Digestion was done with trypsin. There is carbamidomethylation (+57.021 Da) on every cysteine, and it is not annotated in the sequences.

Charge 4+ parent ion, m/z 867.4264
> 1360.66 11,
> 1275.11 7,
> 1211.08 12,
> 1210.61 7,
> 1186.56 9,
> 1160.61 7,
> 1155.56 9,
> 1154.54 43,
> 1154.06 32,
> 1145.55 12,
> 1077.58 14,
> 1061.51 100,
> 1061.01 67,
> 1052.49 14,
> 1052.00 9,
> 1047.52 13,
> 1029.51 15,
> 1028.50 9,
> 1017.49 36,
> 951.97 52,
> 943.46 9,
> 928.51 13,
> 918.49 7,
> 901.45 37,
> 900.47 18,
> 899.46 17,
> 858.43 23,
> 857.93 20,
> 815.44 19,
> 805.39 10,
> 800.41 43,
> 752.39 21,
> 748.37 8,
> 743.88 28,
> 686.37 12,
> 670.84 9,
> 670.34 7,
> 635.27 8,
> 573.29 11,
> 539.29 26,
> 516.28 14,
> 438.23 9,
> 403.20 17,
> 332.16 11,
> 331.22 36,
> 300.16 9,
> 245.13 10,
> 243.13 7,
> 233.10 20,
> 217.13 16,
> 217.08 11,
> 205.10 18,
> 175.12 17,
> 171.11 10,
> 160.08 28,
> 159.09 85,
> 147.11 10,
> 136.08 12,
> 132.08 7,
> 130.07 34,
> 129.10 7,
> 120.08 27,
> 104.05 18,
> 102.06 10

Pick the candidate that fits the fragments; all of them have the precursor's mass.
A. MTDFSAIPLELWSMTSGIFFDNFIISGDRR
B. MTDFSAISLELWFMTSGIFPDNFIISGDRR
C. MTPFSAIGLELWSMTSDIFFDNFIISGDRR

Selected: C, MTPFSAIGLELWSMTSDIFFDNFIISGDRR.

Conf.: confident
Peak annotations:
immonium E: 102.06
immonium M: 104.05
immonium F: 120.08
immonium W: 159.09
internal-IG: 171.11
y1: 175.12
a2: 205.10
internal-PF-CO: 217.13
b2: 233.10
y4-H2O^2: 243.13
internal-PF: 245.13
internal-GLE: 300.16
y2: 331.22
internal-PFS: 332.16
internal-PFSA: 403.20
internal-PFSAI: 516.28
y9^2: 539.29
y11^2: 670.34
y11^2 13C: 670.84
y12^2: 743.88
b7: 748.37
y13^2: 800.41
b8: 805.39
y14^2: 857.93
y14^2 13C: 858.43
b9-H2O: 900.47
y15^2: 901.45
y16-NH3^2: 943.46
y16^2: 951.97
y17^2: 1017.49
b10-H2O: 1029.51
b10: 1047.52
y18-H2O^2: 1052.00
y18-NH3^2: 1052.49
y18^2: 1061.01
y18^2 13C: 1061.51
y9: 1077.58
y19-NH3^2: 1145.55
y19^2: 1154.06
b11: 1160.61
y21^2: 1275.11